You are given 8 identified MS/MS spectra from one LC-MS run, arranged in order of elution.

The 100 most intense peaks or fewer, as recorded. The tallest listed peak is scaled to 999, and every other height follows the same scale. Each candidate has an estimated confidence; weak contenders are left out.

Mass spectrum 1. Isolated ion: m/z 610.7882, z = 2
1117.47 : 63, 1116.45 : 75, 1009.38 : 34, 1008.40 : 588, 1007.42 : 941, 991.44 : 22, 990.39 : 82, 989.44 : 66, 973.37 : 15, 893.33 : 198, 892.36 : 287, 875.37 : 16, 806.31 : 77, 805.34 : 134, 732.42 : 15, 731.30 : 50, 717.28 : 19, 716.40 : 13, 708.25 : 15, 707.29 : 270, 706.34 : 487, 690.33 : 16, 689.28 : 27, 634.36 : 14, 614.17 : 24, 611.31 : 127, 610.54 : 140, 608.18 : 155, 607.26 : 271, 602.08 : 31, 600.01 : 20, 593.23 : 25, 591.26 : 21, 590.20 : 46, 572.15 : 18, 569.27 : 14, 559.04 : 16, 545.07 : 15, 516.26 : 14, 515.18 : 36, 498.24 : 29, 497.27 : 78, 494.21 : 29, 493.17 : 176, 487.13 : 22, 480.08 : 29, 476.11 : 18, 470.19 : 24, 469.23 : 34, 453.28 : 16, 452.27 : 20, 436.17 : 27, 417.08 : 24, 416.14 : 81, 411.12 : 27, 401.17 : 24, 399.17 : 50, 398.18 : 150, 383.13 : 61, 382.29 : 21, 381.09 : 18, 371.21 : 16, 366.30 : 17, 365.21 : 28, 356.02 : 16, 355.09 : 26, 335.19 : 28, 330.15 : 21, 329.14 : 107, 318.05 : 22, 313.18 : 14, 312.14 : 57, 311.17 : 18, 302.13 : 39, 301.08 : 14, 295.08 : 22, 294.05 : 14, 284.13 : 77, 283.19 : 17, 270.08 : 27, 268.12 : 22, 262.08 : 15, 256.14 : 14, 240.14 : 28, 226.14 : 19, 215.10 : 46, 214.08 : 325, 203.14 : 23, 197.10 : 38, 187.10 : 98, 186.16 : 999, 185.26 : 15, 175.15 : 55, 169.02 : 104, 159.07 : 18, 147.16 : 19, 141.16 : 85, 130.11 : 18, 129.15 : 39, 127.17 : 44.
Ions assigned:
a2	186.16
y9	1007.42
y9+i	1008.40
y6	706.34
b2	214.08
y8	892.36
y5	607.26
y6+i	707.29
y8+i	893.33
y4	493.17
b4-H2O	398.18
y7	805.34
b3	329.14
y9-NH3	990.39
b4	416.14
b5-H2O	497.27
y7+i	806.31
y9-H2O	989.44
b3-NH3	312.14
y1	175.15
y5-NH3	590.20
b2-NH3	197.10
b5	515.18
y4+i	494.21
y2	335.19
y6-NH3	689.28
y3	436.17
b4+i	417.08
b6	614.17
y9-NH3+i	991.44
y2-NH3	318.05
y5-NH3+i	591.26
b5+i	516.26
Best candidate: NVDSVVNGTC(cam)R [firm]
Mods: carbamidomethylation on C10
Calculated mass: 1219.5615 Da
Precursor error: +0.3 ppm
Share of listed intensity explained: 72%
Cleavages seen: 9 of 10
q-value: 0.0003
Organism: Homo sapiens
Order taken from the database: N1-V2

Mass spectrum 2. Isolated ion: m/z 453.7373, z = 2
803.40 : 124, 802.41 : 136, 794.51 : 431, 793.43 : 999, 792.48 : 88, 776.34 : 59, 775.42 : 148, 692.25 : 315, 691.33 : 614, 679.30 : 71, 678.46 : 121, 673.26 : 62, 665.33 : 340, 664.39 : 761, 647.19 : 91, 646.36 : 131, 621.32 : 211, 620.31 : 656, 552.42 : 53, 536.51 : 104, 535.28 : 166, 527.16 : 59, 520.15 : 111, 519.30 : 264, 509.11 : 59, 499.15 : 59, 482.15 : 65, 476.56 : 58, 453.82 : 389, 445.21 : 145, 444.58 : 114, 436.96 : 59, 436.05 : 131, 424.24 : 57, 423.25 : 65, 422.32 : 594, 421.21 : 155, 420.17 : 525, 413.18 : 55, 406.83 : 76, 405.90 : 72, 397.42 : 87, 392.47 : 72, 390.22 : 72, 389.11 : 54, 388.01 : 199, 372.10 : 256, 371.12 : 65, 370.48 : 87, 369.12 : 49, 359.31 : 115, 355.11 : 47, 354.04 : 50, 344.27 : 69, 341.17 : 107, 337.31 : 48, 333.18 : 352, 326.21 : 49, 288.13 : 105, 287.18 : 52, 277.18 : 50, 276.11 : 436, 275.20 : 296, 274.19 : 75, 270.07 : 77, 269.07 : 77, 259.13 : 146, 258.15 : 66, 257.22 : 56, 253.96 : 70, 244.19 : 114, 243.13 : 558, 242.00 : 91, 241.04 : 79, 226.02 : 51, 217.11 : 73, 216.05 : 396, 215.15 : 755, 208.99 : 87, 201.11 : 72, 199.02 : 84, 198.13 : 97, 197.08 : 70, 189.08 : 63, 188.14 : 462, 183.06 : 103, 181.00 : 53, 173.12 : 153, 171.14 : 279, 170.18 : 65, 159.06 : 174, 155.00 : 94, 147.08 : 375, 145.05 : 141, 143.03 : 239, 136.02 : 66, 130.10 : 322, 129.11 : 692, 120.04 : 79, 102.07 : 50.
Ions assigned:
y1-H2O	129.11
y5	620.31
y6	691.33
y3	420.17
a2	188.14
y1	147.08
y2	333.18
y6+i	692.25
y4	519.30
y5+i	621.32
imm W	159.06
y3+i	421.21
a3	259.13
p-H2O²⁺	444.58
y4+i	520.15
b2-H2O	198.13
y7	792.48
b3-NH3	270.07
b3-H2O	269.07
b4-NH3	371.12
y6-H2O	673.26
b3	287.18
Best candidate: NTATVSWK [good]
Mods: none
Calculated mass: 905.4607 Da
Precursor error: -0.7 ppm
Share of listed intensity explained: 32%
Cleavages seen: 7 of 7
Order taken from the database: none

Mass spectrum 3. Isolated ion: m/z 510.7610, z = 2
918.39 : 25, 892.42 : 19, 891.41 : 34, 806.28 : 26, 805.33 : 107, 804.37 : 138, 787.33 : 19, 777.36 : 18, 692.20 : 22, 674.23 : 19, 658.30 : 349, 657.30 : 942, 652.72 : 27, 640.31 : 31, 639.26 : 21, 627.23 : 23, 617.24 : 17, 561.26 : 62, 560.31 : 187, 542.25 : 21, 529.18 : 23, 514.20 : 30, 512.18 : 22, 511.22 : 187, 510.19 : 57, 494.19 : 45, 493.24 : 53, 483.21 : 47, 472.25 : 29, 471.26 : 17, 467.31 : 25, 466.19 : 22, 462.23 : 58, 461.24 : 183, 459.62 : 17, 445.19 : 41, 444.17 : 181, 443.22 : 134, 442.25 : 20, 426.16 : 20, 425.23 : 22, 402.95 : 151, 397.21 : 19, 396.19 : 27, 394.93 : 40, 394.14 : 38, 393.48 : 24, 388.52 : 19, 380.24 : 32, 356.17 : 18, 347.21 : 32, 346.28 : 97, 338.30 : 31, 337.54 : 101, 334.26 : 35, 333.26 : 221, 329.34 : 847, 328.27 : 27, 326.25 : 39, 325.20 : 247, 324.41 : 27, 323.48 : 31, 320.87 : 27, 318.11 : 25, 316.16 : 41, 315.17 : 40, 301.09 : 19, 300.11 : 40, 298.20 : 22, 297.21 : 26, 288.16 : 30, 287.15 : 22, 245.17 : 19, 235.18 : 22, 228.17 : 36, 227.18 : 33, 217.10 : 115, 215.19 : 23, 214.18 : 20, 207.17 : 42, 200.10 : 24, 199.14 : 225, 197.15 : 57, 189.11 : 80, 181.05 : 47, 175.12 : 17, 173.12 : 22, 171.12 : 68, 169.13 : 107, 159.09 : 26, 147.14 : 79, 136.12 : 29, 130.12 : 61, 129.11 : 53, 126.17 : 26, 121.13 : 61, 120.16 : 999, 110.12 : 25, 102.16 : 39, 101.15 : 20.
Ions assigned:
imm F	120.16
y5	657.30
y5²⁺	329.34
y5+i	658.30
b2-H2O	199.14
y2	333.26
y4 or b5	560.31
y3 or b4	461.24
y3-NH3 or b4-NH3	444.17
y6²⁺	402.95
y6	804.37
b4-H2O or y3-H2O	443.22
b2	217.10
b3-H2O	346.28
a2	189.11
y1	147.14
y1-NH3	130.12
y1-H2O	129.11
y2-NH3	316.16
y2-H2O	315.17
a1	102.16
y7	891.41
imm W	159.09
b5-H2O	542.25
y7+i	892.42
Best candidate: ESFPVQWK [firm]
Mods: none
Calculated mass: 1019.5076 Da
Precursor error: -0.2 ppm
Share of listed intensity explained: 65%
Cleavages seen: 5 of 7
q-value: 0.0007
Organism: Homo sapiens
Order taken from the database: P4-Q6

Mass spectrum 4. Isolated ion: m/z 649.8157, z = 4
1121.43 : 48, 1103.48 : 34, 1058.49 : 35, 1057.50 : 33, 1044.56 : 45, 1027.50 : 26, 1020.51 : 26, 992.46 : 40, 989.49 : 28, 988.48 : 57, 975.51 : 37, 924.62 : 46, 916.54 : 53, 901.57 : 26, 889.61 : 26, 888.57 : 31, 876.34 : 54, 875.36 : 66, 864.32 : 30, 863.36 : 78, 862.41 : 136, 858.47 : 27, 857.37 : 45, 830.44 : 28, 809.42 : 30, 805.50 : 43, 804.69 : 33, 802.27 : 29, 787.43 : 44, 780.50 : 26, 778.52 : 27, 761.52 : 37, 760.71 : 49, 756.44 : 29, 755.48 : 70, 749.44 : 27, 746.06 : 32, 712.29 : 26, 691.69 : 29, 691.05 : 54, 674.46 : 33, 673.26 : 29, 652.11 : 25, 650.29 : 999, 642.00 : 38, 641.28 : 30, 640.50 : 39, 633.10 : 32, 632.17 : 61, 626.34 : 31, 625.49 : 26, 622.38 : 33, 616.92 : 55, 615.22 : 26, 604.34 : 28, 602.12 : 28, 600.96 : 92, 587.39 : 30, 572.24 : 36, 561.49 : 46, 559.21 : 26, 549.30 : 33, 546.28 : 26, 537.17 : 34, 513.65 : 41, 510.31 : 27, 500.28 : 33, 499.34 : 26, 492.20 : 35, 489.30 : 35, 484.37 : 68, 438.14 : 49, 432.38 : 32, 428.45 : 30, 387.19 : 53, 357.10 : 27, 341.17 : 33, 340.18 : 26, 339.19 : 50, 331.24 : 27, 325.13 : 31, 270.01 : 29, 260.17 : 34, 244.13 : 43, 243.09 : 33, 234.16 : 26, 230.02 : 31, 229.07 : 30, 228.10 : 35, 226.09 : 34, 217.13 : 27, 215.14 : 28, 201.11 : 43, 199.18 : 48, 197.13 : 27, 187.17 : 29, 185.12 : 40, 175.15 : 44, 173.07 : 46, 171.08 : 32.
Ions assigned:
y7	863.36
y12²⁺	755.48
b9	875.36
b10	988.48
y11²⁺	691.05
b9²⁺	438.14
y19³⁺	760.71
y9	1121.43
b2	173.07
b9-H2O	857.37
y1	175.15
y8	992.46
y3	489.30
y9-H2O	1103.48
b13²⁺	674.46
b3	230.02
y7+i	864.32
b10+i	989.49
y4	604.34
b9-H2O+i	858.47
b8	712.29
Best candidate: DGGSPIKGYIVEMQEEGTTDWKR [firm]
Mods: none
Calculated mass: 2595.2275 Da
Precursor error: +2.4 ppm
Share of listed intensity explained: 19%
Cleavages seen: 15 of 22
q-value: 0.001
Organism: Homo sapiens
Order taken from the database: D1-G2, P5-G8, G17-T19, W21-K22

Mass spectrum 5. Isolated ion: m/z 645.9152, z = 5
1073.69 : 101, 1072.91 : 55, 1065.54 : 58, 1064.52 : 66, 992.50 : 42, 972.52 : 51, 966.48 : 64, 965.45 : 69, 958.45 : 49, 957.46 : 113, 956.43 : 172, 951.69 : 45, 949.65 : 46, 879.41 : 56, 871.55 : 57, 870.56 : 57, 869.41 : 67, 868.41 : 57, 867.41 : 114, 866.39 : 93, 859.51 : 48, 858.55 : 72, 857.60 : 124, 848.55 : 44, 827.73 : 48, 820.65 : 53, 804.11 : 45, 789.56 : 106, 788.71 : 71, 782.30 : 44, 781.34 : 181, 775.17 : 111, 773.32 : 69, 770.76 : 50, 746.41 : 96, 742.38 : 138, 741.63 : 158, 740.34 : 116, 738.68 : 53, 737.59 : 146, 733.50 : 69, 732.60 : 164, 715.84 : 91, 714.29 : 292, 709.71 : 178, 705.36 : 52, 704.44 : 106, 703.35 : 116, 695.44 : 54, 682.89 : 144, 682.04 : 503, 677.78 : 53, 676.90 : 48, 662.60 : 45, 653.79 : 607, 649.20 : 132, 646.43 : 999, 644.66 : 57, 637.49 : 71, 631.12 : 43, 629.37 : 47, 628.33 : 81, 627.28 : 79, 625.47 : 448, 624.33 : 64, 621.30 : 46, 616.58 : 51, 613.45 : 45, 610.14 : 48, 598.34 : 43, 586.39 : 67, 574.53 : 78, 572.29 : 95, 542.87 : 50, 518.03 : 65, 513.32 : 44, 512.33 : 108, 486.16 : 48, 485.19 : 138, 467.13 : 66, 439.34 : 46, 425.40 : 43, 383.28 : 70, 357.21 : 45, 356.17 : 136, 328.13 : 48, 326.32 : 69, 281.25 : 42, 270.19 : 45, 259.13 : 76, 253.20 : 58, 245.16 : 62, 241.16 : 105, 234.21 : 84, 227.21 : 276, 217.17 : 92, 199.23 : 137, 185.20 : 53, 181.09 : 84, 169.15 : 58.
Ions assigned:
y17³⁺	682.04
y8	956.43
b4-H2O	485.19
y14²⁺	857.60
y6	740.34
b7-H2O or b22³⁺	867.41
y8+i	957.46
y4	512.33
a2 or y2-NH3	217.17
y2	234.21
y5	627.28
b8-NH3	965.45
y7	869.41
b2	245.16
y18²⁺	1072.91
b4-H2O+i	486.16
y24³⁺	951.69
y4+i	513.32
y14-H2O²⁺	848.55
b5-H2O	598.34
Best candidate: EDEELLRPVTTTQHLSEYKSELDFMSK [good]
Mods: none
Calculated mass: 3224.5547 Da
Precursor error: -4.7 ppm
Share of listed intensity explained: 20%
Cleavages seen: 11 of 26
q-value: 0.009
Organism: Homo sapiens
Order taken from the database: E1-D2, E4-V9, T11-Q13, H14-K19, F24-M25, S26-K27

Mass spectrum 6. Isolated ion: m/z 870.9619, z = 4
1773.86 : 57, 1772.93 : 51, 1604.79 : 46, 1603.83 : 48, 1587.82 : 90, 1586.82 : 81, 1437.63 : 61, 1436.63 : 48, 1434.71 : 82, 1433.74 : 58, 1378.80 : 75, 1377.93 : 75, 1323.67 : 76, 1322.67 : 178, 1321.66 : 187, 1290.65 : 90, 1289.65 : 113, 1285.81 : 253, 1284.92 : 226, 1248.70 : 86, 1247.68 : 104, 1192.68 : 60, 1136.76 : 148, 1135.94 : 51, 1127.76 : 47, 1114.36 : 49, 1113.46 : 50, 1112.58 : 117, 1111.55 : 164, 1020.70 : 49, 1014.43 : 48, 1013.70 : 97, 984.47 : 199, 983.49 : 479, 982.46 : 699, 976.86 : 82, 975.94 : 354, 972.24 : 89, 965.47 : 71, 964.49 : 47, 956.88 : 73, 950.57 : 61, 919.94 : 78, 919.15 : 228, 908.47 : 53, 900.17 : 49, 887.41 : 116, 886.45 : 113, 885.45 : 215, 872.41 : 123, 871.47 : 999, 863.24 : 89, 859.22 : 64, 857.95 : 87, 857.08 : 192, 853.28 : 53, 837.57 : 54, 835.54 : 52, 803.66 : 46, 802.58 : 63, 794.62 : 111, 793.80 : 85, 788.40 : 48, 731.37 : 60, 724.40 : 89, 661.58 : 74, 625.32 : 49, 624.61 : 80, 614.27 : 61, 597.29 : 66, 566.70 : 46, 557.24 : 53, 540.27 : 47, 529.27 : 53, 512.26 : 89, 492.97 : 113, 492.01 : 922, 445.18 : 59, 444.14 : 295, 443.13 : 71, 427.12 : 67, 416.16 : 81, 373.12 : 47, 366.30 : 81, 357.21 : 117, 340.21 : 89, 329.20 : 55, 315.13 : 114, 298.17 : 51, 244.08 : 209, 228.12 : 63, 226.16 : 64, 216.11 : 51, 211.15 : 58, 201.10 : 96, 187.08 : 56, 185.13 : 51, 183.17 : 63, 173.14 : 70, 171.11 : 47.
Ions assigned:
y9²⁺	492.01
y9	982.46
y9+i	983.49
y28³⁺	975.94
b4	444.14
y26³⁺	919.15
y24²⁺	1284.92
y8	885.45
y24³⁺	857.08
y12	1321.66
y12+i	1322.67
y10	1111.55
y10+i	1112.58
b3	315.13
y8+i	886.45
b13-H2O or b25-H2O²⁺	1289.65
b2	201.10
y27²⁺	1434.71
y6²⁺	366.30
a4	416.16
y26²⁺	1377.93
y12²⁺	661.58
y9-NH3	965.47
a2	173.14
b4-NH3	427.12
b6-NH3	597.29
b6	614.27
y6	731.37
b4+i	445.18
b5	557.24
y17-H2O²⁺	908.47
a5	529.27
b3-NH3	298.17
y13	1436.63
y7	788.40
y9-H2O	964.49
b5-NH3	540.27
Best candidate: AENEIGIGEPSLPSRPVVAKDPIEPPGPPTNFR [firm]
Mods: none
Calculated mass: 3479.8049 Da
Precursor error: +3.9 ppm
Share of listed intensity explained: 50%
Cleavages seen: 14 of 32
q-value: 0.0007
Organism: Homo sapiens
Order taken from the database: A1-E2, G8-E9, P10-K20, P22-I23, P28-R33

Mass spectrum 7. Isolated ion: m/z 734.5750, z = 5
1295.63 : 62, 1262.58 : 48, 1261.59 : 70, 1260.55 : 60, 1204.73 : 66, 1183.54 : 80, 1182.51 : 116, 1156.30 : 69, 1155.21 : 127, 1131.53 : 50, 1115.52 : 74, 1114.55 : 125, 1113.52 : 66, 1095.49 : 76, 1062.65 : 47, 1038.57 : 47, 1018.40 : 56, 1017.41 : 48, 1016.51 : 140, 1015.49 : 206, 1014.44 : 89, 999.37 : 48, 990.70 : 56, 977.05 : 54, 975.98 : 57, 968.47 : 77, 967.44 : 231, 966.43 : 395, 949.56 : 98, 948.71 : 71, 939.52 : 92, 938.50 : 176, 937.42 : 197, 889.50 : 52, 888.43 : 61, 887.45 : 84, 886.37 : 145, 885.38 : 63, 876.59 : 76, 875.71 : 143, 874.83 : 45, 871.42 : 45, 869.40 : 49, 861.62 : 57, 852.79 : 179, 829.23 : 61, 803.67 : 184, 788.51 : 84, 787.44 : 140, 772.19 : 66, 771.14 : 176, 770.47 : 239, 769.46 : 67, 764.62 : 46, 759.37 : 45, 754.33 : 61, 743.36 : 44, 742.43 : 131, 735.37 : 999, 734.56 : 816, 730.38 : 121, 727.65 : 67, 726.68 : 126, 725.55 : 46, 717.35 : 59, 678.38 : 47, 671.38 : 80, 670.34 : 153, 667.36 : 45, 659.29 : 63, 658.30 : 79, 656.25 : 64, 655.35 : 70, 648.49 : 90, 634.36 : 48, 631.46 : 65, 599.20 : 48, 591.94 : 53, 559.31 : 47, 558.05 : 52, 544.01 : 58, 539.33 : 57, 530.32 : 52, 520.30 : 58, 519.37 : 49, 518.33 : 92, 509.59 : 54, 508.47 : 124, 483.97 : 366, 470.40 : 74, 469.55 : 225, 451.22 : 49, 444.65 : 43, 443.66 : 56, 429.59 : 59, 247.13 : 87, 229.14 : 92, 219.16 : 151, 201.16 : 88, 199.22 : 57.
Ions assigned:
y8	966.43
y8²⁺	483.97
y20³⁺	770.47
y8+i	967.44
b9	1015.49
y21³⁺	803.67
b8	886.37
b7	787.44
b9+i	1016.51
y20²⁺	1155.21
b10	1114.55
b9²⁺	508.47
b6	730.38
y10	1182.51
b2	229.14
y4	518.33
a2	201.16
b8+i	887.45
b7+i	788.51
y10+i	1183.54
y9	1095.49
b10+i	1115.52
y5	655.35
b11	1261.59
y21²⁺	1204.73
b11²⁺	631.46
y11	1295.63
y6	754.33
y16²⁺	975.98
b8²⁺	443.66
y7	869.40
b11+i	1262.58
a7	759.37
Best candidate: VEKPLYGVEVFVGETAHFEIELSEPDVHGQWK [firm]
Mods: none
Calculated mass: 3667.8199 Da
Precursor error: +5.1 ppm
Share of listed intensity explained: 37%
Cleavages seen: 17 of 31
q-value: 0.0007
Organism: Homo sapiens
Order taken from the database: V1-E2, K3-Y6, G13-A16, H17-E21, G29-K32

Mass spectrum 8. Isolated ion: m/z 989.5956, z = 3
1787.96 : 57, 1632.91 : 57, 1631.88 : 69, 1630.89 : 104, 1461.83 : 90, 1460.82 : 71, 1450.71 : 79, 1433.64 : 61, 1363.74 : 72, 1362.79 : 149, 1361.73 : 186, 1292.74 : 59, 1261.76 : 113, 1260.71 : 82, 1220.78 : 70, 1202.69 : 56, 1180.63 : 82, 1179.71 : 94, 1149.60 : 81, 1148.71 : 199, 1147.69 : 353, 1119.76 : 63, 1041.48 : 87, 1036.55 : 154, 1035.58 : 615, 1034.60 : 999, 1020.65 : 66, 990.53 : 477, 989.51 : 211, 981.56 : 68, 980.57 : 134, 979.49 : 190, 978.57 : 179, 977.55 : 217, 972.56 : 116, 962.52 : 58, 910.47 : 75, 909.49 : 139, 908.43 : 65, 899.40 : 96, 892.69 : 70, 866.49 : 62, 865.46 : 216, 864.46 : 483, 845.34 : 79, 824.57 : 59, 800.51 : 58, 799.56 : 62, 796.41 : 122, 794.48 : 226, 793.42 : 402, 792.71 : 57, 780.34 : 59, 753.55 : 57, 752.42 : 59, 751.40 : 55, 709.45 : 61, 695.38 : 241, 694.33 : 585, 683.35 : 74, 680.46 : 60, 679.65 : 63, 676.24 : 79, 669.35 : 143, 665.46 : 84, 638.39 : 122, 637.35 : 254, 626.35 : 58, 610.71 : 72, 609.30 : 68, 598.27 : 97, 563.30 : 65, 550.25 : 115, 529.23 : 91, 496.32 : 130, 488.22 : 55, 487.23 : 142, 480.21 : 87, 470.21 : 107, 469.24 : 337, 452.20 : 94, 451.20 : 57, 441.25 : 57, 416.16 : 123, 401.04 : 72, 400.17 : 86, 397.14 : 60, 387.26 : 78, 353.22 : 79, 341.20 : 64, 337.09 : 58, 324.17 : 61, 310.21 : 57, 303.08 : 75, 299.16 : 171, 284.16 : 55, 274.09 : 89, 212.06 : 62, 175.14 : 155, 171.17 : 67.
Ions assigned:
y10	1034.60
y10+i	1035.58
y6	694.33
y8	864.46
y7	793.42
y11	1147.69
b5-H2O	469.24
y5	637.35
y6+i	695.38
y7+i	794.48
y9	977.55
y11+i	1148.71
y13	1361.73
b3	299.16
y1	175.14
y13+i	1362.79
b5	487.23
b9	909.49
y5+i	638.39
b8	796.41
y4	550.25
y16	1630.89
y2	274.09
b4	400.17
y12	1260.71
y3	387.26
b7	683.35
y14	1460.82
y16+i	1631.88
b2	171.17
y21-H2O²⁺	1020.65
b10-H2O	962.52
b5+i	488.22
Best candidate: GIQTSPVLLASLGVGLVTLLGLAVGSYLVR [firm]
Mods: none
Calculated mass: 2965.7580 Da
Precursor error: +2.4 ppm
Share of listed intensity explained: 54%
Cleavages seen: 22 of 29
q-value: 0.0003
Organism: Homo sapiens
Order taken from the database: G1-I2, P6-V7, A10-V14, G15-L16

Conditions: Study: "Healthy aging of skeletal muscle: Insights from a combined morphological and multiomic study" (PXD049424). Source organism: Homo sapiens. Cryosections lysed in SDS buffer with sonication, reduced (TCEP), alkylated (IAA), S-Trap trypsin digestion; nano-LC C18 120 min gradient, DIA acquisition on Orbitrap with iRT standards; MaxQuant library-based LFQ. Experimental condition: material: skeletal muscle biopsy; clinical group: healthy (no neuromuscular disorder); extract: whole tissue protein lysate, tryptic digest. The protease here was trypsin. Fragmentation was carried out by HCD, with Orbitrap Fusion Lumos as the instrument. Fragment masses are of low resolution, good to about 0.5 m/z.